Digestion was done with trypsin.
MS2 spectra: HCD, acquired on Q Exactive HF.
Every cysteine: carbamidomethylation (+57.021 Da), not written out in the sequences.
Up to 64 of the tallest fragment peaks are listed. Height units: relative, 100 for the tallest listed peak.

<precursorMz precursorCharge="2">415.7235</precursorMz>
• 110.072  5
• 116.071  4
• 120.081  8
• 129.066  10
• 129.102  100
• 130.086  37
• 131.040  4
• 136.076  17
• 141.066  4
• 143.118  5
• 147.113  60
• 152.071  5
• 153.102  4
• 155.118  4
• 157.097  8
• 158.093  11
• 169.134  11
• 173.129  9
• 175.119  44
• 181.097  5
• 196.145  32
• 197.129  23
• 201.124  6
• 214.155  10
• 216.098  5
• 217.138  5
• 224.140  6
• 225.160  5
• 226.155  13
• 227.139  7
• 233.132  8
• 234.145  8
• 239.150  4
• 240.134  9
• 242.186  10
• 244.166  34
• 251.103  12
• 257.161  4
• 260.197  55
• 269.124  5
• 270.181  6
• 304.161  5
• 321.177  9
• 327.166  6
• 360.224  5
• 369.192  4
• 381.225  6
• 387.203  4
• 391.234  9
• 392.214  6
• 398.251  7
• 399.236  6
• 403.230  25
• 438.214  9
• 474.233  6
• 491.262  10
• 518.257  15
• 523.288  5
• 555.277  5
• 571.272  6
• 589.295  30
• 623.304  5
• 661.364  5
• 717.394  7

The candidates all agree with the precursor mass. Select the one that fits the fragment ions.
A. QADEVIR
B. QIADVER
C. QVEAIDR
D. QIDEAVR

B

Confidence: near certain, 99%
Fragment matches: y1-NH3 at 158.093, y1 at 175.119, a2 at 214.155, b2-H2O at 224.140, y2 at 304.161, y3 at 403.230, y4 at 518.257, y5 at 589.295